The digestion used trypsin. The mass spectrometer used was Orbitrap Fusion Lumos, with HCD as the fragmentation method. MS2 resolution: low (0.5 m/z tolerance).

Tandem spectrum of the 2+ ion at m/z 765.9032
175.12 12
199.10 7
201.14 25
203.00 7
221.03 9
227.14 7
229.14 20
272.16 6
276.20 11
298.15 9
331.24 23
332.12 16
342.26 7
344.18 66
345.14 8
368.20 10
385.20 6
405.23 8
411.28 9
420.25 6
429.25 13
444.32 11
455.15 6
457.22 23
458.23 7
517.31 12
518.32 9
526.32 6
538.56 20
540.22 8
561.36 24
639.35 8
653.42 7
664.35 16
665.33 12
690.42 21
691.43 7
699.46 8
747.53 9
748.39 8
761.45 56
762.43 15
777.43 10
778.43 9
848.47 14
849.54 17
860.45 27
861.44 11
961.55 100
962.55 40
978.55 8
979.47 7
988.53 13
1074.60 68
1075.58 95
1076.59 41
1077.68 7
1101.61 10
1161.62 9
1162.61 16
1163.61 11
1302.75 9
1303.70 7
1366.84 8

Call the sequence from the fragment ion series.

Converting the precursor at m/z 765.9032 (2+) to neutral mass gives 1529.792 Da.

Start at 19.018 (water plus a proton) and follow the y series from the C-terminus:
y1 175.12: +156.10 = R
y2 276.20: +101.08 = T
y3 405.23: +129.03 = E
y? 561.36: +156.13 = a gap (could be R, or G + V, in either order)
y? 690.42: +129.06 = E
y? 761.45: +71.03 = A
y? 860.45: +99.00 = V
y? 961.55: +101.10 = T
y? 1074.60: +113.05 = L/I
y? 1302.75: +228.15 = a gap (could be D + L/I, or E + V, or M + P, or N + N, in either order)
How far from the last y ion to MH+? 228.05 = a gap (could be D + L/I, or E + V, or M + P, or N + N, in either order)

b fragments, read from the N-terminus, starting with one proton (1.007):
b2 229.14: +228.13 = a gap (could be D + L/I, or E + V, or M + P, or N + N, in either order)
b3 344.18: +115.04 = D
b4 457.22: +113.04 = L/I

These steps get as far as [228.13 Da]DLLTVAE[156.13 Da]ETR, leaving the gaps open. L is written for L/I.

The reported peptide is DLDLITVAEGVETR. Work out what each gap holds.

DL accounts for the 228.13 gap (calc. 228.111).
GV accounts for the 156.13 gap (calc. 156.090).
Its calculated mass is 1529.794 Da, and the precursor gives 1529.792.

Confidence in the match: 99%
Peaks accounted for: 175.12 is y1, 201.14 is a2, 229.14 is b2, 276.20 is y2, 344.18 is b3, 405.23 is y3, 429.25 is a4, 457.22 is b4, 458.23 is b4 M+1, 561.36 is y5, 653.42 is b6-H2O, 690.42 is y6, 691.43 is y6 M+1, 699.46 is y13-H2O++, 761.45 is y7, 762.43 is y7 M+1, 860.45 is y8, 861.44 is y8 M+1, 961.55 is y9, 962.55 is y9 M+1, 1074.60 is y10, 1302.75 is y12, 1303.70 is y12 M+1